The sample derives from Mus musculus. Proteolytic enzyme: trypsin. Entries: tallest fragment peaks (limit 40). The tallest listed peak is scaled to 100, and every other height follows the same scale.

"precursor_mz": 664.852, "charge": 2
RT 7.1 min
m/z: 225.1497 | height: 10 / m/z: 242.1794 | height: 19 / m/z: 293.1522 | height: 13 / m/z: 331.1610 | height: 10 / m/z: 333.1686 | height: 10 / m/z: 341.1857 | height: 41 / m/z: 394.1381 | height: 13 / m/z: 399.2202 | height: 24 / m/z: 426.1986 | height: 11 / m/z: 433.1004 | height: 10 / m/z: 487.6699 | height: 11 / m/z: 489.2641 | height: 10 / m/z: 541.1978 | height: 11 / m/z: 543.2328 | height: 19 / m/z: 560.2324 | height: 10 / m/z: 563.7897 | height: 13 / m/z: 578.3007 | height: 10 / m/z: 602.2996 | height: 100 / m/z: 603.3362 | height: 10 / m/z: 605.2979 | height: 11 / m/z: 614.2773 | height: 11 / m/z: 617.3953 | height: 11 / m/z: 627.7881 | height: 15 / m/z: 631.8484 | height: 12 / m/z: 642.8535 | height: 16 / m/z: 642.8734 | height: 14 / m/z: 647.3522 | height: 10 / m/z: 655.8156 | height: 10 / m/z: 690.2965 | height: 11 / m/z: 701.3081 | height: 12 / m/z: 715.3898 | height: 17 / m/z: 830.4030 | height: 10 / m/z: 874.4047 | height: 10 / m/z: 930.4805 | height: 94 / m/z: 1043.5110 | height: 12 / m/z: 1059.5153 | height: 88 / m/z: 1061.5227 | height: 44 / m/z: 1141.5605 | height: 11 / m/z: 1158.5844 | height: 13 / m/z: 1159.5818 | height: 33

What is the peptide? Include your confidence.
(+57.02)-IVESQINFHGK, probable, 90%

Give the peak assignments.
341.1857 -> y3, 602.2996 -> y5, 715.3898 -> y6, 930.4805 -> y8, 1059.5153 -> y9, 1158.5844 -> y10, 399.2202 -> b3, 1141.5605 -> y10-NH3

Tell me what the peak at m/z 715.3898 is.
The peak at m/z 715.3898 belongs to y6, i.e. the last 6 residues (INFHGK), charge 1+.

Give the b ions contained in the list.
b3.

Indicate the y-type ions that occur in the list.
y3, y5, y6, y8, y9 and y10.